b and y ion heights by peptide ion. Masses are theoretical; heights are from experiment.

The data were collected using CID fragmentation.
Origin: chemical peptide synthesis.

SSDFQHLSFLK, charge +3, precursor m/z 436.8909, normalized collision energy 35
147.113;4 <y1>
175.071;7 <b2>
290.098;1 <b3>
351.646;1 <b6^2>
372.724;3 <y6^2>
408.188;3 <b7^2>
494.297;3 <y4>
510.287;16 <y8^2>
567.801;100 <y9^2>
607.381;4 <y5>
611.317;12 <y10^2>
744.440;1 <y6>

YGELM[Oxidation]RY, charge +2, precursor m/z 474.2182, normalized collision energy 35
182.081;18 <y1>
221.092;62 <b2>
299.655;3 <y4^2>
338.182;38 <y2>
350.135;53 <b3>
364.176;3 <y5^2>
383.681;34 <b6^2>
392.687;13 <y6^2>
463.219;21 <b4>
485.218;64 <y3>
598.302;100 <y4>
610.254;9 <b5>
727.344;65 <y5>
766.355;21 <b6>
784.366;71 <y6>

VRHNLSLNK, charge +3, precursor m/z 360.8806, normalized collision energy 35
147.113;7 <y1>
197.121;7 <b3^2>
231.140;2 <y4^2>
254.143;57 <b4^2>
256.177;7 <b2>
261.156;8 <y2>
310.685;80 <b5^2>
344.703;16 <y6^2>
354.201;6 <b6^2>
374.240;21 <y3>
393.236;27 <b3>
410.743;8 <b7^2>
413.233;9 <y7^2>
461.272;100 <y4>
467.764;18 <b8^2>
491.283;7 <y8^2>
507.279;25 <b4>
574.356;10 <y5>
620.363;4 <b5>
688.399;3 <y6>
707.395;2 <b6>

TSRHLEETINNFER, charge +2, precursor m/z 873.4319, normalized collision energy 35
345.188;24 <b3>
451.230;9 <y3>
477.736;3 <b8^2>
482.247;9 <b4>
565.273;12 <y4>
591.299;9 <b10^2>
595.331;18 <b5>
632.812;3 <y10^2>
648.321;15 <b11^2>
679.316;21 <y5>
701.341;21 <y11^2>
721.855;12 <b12^2>
724.374;82 <b6>
779.392;30 <y12^2>
786.376;15 <b13^2>
792.400;21 <y6>
822.908;12 <y13^2>
853.416;70 <b7>
893.448;70 <y7>
954.464;9 <b8>
1022.490;100 <y8>
1067.548;18 <b9>
1151.533;52 <y9>
1181.591;18 <b10>
1264.617;36 <y10>
1295.634;12 <b11>
1401.676;82 <y11>
1442.702;9 <b12>
1571.745;58 <b13>

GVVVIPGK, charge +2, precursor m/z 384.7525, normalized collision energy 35
147.113;2 <y1>
157.097;28 <b2>
256.166;28 <b3>
257.173;4 <y5^2>
301.187;13 <y3>
306.708;68 <y6^2>
355.234;16 <b4>
356.242;6 <y7^2>
414.271;29 <y4>
468.318;12 <b5>
513.340;67 <y5>
612.408;100 <y6>
622.392;2 <b7>

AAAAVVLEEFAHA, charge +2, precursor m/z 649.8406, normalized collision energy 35
214.119;3 <b3>
227.114;9 <y2>
285.156;10 <b4>
298.151;5 <y3>
384.224;25 <b5>
445.219;29 <y4>
483.293;24 <b6>
507.766;2 <y9^2>
543.285;2 <y10^2>
574.262;24 <y5>
578.803;4 <y11^2>
596.377;36 <b7>
605.317;100 <b12^2>
614.322;8 <y12^2>
703.305;45 <y6>
725.419;18 <b8>
816.389;46 <y7>
854.462;29 <b9>
915.457;55 <y8>
1001.530;10 <b10>
1014.525;15 <y9>
1072.567;20 <b11>
1085.563;4 <y10>
1156.600;2 <y11>

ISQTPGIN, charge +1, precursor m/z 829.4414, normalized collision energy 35
400.219;100 <y4>
430.230;4 <b4>
501.267;14 <y5>
527.282;2 <b5>
584.304;4 <b6>
629.325;5 <y6>
697.388;54 <b7>
716.357;4 <y7>

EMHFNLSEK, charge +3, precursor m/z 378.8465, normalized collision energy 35
182.097;1 <y3^2>
238.639;6 <y4^2>
276.155;6 <y2>
363.187;100 <y3>
369.195;7 <y6^2>
437.725;3 <y7^2>
476.271;7 <y4>
494.713;21 <b8^2>
503.245;1 <y8^2>
659.261;1 <b5>

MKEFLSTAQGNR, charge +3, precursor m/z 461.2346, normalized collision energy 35
173.595;7 <y3^2>
175.119;29 <y1>
237.625;11 <y4^2>
260.143;7 <b2>
273.143;18 <y5^2>
289.162;9 <y2>
323.667;20 <y6^2>
325.173;11 <b5^2>
346.183;60 <y3>
367.183;33 <y7^2>
368.689;9 <b6^2>
389.185;4 <b3>
419.212;11 <b7^2>
423.725;13 <y8^2>
454.731;100 <b8^2>
474.242;93 <y4>
518.760;40 <b9^2>
536.254;7 <b4>
545.279;29 <y5>
547.271;9 <b10^2>
561.781;11 <y10^2>
604.292;4 <b11^2>
625.828;13 <y11^2>
646.327;11 <y6>
649.338;24 <b5>
733.359;4 <y7>
736.370;11 <b6>
837.417;7 <b7>
908.455;4 <b8>

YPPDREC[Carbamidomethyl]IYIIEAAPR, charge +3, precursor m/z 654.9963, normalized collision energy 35
261.123;5 <b2>
272.172;6 <y2>
328.690;4 <y6^2>
343.209;10 <y3>
358.176;1 <b3>
385.232;5 <y7^2>
414.246;36 <y4>
459.692;2 <b7^2>
466.764;4 <y8^2>
473.203;2 <b4>
516.234;13 <b8^2>
523.306;1 <y9^2>
543.289;43 <y5>
597.766;30 <b9^2>
603.321;5 <y10^2>
629.304;8 <b5>
667.842;2 <y11^2>
710.850;31 <b11^2>
745.893;2 <y12^2>
758.347;2 <b6>
769.457;16 <y7>
775.371;26 <b12^2>
803.406;4 <y13^2>
810.890;18 <b13^2>
846.409;17 <b14^2>
851.933;100 <y14^2>
894.935;4 <b15^2>
900.459;4 <y15^2>
918.377;3 <b7>
932.520;9 <y8>
1031.462;7 <b8>
1194.525;4 <b9>
1307.609;3 <b10>

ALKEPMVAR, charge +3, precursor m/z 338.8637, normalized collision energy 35
157.115;15 <b3^2>
173.116;7 <y3^2>
175.119;19 <y1>
185.128;9 <b2>
246.156;26 <y2>
270.163;4 <b5^2>
287.163;5 <y5^2>
313.223;2 <b3>
345.224;43 <y3>
351.684;1 <y6^2>
385.217;14 <b7^2>
415.731;100 <y7^2>
442.266;3 <b4>
472.273;14 <y8^2>
476.265;2 <y4>
539.319;6 <b5>
573.318;2 <y5>
670.359;8 <b6>

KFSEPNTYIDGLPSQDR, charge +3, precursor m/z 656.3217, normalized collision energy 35
301.648;18 <y5^2>
386.701;1 <y7^2>
418.204;1 <y3>
444.215;2 <y8^2>
484.230;2 <b8^2>
492.245;7 <b4>
505.237;5 <y4>
540.772;8 <b9^2>
582.288;1 <y10^2>
589.298;4 <b5>
598.285;7 <b10^2>
602.289;100 <y5>
626.796;6 <b11^2>
683.338;70 <b12^2>
715.373;2 <y6>
731.864;2 <b13^2>
738.360;1 <y13^2>
772.395;5 <y7>
804.389;2 <b7>
839.410;3 <b15^2>
846.397;2 <y15^2>
887.422;8 <y8>
967.452;3 <b8>
1000.506;2 <y9>
1080.536;2 <b9>
1195.563;1 <b10>
1252.584;2 <b11>
1365.668;6 <b12>